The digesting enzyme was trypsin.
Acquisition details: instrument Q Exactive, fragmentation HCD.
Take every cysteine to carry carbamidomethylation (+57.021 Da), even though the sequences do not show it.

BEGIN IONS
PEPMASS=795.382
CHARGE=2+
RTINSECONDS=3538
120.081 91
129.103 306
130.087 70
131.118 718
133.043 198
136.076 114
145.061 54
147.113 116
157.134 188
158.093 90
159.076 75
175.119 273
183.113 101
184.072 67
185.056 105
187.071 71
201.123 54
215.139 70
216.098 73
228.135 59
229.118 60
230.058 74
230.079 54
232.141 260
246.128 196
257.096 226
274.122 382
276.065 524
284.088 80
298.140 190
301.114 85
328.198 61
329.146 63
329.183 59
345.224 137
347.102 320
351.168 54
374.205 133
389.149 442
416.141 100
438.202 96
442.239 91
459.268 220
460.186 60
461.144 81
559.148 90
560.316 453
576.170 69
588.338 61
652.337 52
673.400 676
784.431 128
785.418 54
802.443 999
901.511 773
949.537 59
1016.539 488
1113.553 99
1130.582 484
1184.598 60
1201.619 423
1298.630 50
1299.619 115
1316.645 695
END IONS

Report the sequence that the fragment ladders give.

With a charge of 2+, the precursor at m/z 795.382 amounts to 1588.749 Da as a neutral molecule.

y series (read from the C-terminus; start 19.018, water plus a proton):
y1 175.119: +156.101 = R
y2 232.141: +57.022 = G
y3 345.224: +113.083 = L/I
y4 459.268: +114.044 = N
y5 560.316: +101.048 = T
y6 673.400: +113.084 = L/I
y7 802.443: +129.043 = E
y8 901.511: +99.068 = V
y9 1016.539: +115.028 = D
y10 1130.582: +114.043 = N
y11 1201.619: +71.037 = A
y12 1316.645: +115.026 = D
Between the last y ion and the whole peptide (MH+): 273.11 = a gap, perhaps C(+57.02) + L/I, or S + W

Series: b; read from: N-terminus; start: a proton (1.007):
b2 274.122: +273.115 = a gap, perhaps C(+57.02) + L/I, or S + W
b3 389.149: +115.027 = D
b4 460.186: +71.037 = A

From these steps alone: [273.115]DANDVELTNLGR. Read L as L or I.

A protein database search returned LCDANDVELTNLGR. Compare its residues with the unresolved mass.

LC[Carbamidomethyl] weighs 273.115, for the gap of 273.115.
Calculated mass 1588.752 Da; observed 1588.749 Da.

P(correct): 99%
Labelled peaks: y(1) 175.119 | y(2) 232.141 | y(3) 345.224 | y(4) 459.268 | y(5) 560.316 | y(6) 673.400 | y(7) 802.443 | y(8) 901.511 | y(9) 1016.539 | y(10) 1130.582 | y(11) 1201.619 | y(12) 1316.645 | b(2) 274.122 | b(3) 389.149 | b(4) 460.186 | y(1)-NH3 158.093 | y(3)-NH3 328.198 | y(4)-NH3 442.239 | y(7)-H2O 784.431 | y(7)-NH3 785.418 | y(10)-NH3 1113.553 | y(11)-NH3 1184.598 | y(12)-H2O 1298.630 | y(12)-NH3 1299.619 | a(2) 246.128 | internal DA-CO 159.076 | internal DA 187.071 | internal VE-CO 201.123 | internal LT 215.139 | internal TN 216.098 | internal NL 228.135 | internal VE 229.118 | internal ND 230.079 | internal CD 276.065 | internal DAN 301.114 | internal NDV 329.146 | internal LTN 329.183 | internal CDA 347.102 | internal DAND 416.141 | internal CDAN 461.144 | immonium C(cam) 133.043